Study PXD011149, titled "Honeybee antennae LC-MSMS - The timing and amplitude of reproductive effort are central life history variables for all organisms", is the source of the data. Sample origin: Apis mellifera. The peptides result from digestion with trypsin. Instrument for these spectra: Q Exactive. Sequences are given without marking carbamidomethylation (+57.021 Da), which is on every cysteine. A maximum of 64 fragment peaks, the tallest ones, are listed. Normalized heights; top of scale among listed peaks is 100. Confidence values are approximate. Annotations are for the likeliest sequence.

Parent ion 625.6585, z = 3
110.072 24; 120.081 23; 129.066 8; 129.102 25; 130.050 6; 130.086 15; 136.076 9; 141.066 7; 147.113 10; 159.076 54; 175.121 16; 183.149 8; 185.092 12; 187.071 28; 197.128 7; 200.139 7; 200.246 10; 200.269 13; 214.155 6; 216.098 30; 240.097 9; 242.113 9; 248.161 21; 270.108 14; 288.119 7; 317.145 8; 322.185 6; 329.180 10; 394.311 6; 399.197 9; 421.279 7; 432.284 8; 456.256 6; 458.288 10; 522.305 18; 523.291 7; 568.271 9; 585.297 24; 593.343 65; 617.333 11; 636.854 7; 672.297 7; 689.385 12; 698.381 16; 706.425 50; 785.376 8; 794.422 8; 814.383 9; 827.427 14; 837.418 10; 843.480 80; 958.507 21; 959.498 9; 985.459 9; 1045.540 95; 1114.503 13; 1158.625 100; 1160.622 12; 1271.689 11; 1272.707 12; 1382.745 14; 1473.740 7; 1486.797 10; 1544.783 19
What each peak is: 175.121 y1 +R, 322.185 y2 +F, 522.305 y4 +SL, 593.343 y5 +A, 706.425 y6 +L, 843.480 y7 +H, 958.507 y8 +D, 1045.540 y9 +S, 1158.625 y10 +L, 1486.797 y13 +SQI, 794.422 y14^2+ +T, 187.071 b2 +DA, 288.119 b3 +T, 1382.745 y12-NH3, 270.108 b3-H2O, 159.076 a2, 216.098 int SQ, 317.145 int TSQ, 329.180 int SQI, 110.072 H immonium, 120.081 F immonium
Assignment: DATTSQILSDHLASLFR
Assignment confidence: near certain
Next best: none
Chemical formula: C81H131N23O28 | Calculated mass: 1873.9534 Da | Matched intensity: 60% | Bonds covered: 12 of 16 | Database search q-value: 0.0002 | Measured neutral mass: 1873.954 Da | Residues whose order the peaks leave open: D1-A2, S5-I7, S14-L15
Another precursor seems to contribute: KAQQELEEAEERADLAEQAITK (4+), giving 147.113 y1, 200.139 b2, 248.161 y2, 432.284 y4, 456.256 b4, 585.297 b5, 689.385 y6, 698.381 b6, 827.427 b7, 1544.783 y14